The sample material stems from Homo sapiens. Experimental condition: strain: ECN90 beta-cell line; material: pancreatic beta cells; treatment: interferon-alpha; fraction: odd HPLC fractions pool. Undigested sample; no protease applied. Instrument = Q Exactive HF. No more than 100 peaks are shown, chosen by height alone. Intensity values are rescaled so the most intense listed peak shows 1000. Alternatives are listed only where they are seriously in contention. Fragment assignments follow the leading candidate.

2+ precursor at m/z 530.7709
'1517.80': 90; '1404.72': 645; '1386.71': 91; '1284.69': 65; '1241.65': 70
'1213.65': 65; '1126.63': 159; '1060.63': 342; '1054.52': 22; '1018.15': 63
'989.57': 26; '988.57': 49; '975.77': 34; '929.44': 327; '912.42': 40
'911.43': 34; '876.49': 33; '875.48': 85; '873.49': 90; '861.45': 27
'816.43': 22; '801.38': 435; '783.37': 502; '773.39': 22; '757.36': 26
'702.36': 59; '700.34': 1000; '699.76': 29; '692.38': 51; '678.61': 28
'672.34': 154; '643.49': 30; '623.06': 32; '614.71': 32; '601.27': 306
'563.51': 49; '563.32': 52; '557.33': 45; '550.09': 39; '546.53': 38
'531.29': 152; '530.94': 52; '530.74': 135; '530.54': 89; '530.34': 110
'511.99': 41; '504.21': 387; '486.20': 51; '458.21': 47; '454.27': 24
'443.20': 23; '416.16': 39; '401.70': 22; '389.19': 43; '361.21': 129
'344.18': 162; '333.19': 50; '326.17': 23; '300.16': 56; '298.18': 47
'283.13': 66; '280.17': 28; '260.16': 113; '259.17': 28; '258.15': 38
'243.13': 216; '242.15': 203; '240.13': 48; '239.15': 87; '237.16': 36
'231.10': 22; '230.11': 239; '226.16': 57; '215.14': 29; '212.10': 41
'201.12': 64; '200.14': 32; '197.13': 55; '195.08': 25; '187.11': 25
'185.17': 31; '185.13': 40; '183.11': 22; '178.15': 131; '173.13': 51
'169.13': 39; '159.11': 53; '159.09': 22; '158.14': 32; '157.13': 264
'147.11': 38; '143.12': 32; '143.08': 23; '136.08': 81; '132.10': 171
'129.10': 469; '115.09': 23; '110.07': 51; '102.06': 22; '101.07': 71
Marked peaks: 132.10 is y1, 260.16 is y2, 361.21 is y3, 557.33 is y5, 258.15 is b2, 389.19 is b3, 504.21 is b4, 601.27 is b5, 700.34 is b6, 801.38 is b7, 929.44 is b8, 242.15 is y2-H2O, 243.13 is y2-NH3, 344.18 is y3-NH3, 240.13 is b2-H2O, 486.20 is b4-H2O, 783.37 is b7-H2O, 911.43 is b8-H2O, 912.42 is b8-NH3, 672.34 is a6, 773.39 is a7, 169.13 is int PV-CO, 173.13 is int VT-CO, 183.11 is int VT-H2O, 197.13 is int PV, 201.12 is int VT, 212.10 is int TQ-H2O, 230.11 is int TQ, 280.17 is int PVT-H2O, 298.18 is int PVT, 443.20 is int MDPV, 101.07 is imm Q, 102.06 is imm E
Sequence: KEMDPVTQL
Probability correct: 0.99
Modifications: none
Theoretical neutral mass: 1059.5270 Da
Error: +0.2 ppm
Matched intensity: 51%
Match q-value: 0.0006
Source protein: CD166 antigen (ALCAM, Q13740)
Residues: 190-198
Taxon: Homo sapiens
Measured neutral mass: 1059.527 Da
Residues whose order the peaks leave open: K1-E2